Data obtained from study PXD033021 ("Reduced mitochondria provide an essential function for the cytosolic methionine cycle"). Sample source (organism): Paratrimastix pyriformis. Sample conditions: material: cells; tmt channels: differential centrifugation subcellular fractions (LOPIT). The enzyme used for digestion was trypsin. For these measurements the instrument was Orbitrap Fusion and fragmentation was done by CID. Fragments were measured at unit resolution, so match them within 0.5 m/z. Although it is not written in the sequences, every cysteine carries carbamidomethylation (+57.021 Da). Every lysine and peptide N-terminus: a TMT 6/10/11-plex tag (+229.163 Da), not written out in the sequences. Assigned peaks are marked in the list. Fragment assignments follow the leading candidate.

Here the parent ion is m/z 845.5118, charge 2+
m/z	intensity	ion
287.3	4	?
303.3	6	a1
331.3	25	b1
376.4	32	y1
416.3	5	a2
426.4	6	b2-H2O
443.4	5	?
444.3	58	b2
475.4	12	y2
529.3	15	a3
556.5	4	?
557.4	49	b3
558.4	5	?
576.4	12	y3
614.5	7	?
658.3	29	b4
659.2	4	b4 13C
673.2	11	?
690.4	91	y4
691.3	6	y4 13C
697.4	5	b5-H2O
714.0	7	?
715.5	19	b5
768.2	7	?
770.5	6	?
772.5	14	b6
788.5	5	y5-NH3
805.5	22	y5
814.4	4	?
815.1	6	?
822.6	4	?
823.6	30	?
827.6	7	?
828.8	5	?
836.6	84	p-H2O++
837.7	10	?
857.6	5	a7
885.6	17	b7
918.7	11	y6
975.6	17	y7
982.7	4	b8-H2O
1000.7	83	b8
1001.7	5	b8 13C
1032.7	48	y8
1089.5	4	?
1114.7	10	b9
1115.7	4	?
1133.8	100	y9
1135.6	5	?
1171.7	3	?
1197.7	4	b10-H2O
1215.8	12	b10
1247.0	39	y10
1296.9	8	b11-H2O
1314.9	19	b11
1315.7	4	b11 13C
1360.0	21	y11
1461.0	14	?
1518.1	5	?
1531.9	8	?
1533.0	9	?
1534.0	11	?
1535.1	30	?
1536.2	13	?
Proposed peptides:
1. TLITGGLDNTVK (confidence 99%)
Modified residues: only the fixed ones
Elemental formula: C69[13C]8H134N16[15N]2O23
Matched intensity: 80%
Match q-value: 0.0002
From protein: Transcription factor unc-37 (PAPYR_10714, A0ABQ8U5E3)
Protein's organism: Paratrimastix pyriformis
Observed mass: 1689.009 Da